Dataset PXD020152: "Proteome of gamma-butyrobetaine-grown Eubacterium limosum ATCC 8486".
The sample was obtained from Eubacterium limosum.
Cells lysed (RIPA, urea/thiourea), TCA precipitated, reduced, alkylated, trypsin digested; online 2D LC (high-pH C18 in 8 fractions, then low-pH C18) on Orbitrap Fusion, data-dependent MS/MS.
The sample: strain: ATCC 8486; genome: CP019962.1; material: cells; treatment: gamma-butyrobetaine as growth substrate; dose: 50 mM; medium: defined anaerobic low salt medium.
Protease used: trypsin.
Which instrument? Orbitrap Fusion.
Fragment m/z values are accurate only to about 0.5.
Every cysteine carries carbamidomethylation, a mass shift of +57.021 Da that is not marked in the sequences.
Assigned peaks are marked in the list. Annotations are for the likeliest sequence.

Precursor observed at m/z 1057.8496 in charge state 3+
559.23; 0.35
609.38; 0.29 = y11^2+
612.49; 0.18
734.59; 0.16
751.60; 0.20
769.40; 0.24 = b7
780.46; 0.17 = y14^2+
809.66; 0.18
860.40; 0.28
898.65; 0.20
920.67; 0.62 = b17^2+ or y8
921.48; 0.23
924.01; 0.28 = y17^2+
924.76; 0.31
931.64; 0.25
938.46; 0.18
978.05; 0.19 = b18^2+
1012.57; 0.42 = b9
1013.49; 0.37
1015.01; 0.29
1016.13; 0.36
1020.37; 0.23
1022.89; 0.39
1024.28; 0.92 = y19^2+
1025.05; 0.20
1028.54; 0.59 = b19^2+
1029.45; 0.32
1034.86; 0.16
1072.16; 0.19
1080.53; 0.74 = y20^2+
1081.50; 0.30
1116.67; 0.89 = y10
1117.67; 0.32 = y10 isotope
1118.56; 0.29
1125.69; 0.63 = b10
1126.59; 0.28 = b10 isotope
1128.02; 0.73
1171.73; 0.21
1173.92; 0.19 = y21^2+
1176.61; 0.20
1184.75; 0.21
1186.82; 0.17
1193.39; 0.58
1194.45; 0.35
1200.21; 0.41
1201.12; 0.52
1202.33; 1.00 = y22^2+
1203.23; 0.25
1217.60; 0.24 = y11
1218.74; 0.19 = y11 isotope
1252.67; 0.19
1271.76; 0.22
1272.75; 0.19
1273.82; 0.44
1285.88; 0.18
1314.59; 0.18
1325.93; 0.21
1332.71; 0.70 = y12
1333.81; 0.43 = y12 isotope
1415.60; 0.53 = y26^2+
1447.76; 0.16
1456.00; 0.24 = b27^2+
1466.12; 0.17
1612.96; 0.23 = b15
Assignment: EVNPETVGWLSIEGTNIDTPVVQTTDNDK
How sure: very likely
Lower-ranked matches: none close
Calculated monoisotopic mass: 3170.5255 Da; Precursor error: +0.5 ppm